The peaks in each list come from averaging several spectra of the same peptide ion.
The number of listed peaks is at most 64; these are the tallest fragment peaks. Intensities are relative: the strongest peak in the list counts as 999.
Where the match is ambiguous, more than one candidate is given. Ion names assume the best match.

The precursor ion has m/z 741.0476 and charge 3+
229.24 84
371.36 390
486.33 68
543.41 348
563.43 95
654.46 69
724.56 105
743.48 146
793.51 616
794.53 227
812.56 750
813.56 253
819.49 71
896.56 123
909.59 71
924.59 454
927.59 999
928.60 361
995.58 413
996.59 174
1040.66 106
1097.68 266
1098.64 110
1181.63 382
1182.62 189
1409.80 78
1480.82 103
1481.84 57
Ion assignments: {"y2-NH3": 229.24, "y7++": 371.36, "y5": 543.41, "y7-NH3": 724.56, "b8": 793.51, "y8": 812.56, "y8 M+1": 813.56, "a9": 896.56, "y9-H2O": 909.59, "b9": 924.59, "y9": 927.59, "y9 M+1": 928.60, "b10": 995.58, "b10 M+1": 996.59, "y10": 1040.66, "y11": 1097.68, "y11 M+1": 1098.64, "b12": 1181.63, "b12 M+1": 1182.62, "b14": 1409.80, "b15": 1480.82, "b15 M+1": 1481.84}
Call: AVHIAVSDMAEGLDAPTSLPAR - very likely
Modified residues: none | Matched intensity: 90% | Backbone bonds with an ion: 9 of 21 | Residues the ladder does not order: A1-D8, P16-T17, S18-R22

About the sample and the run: Source organism: Zea mays. Fragmented by HCD. MS2 resolution: low (0.5 m/z tolerance).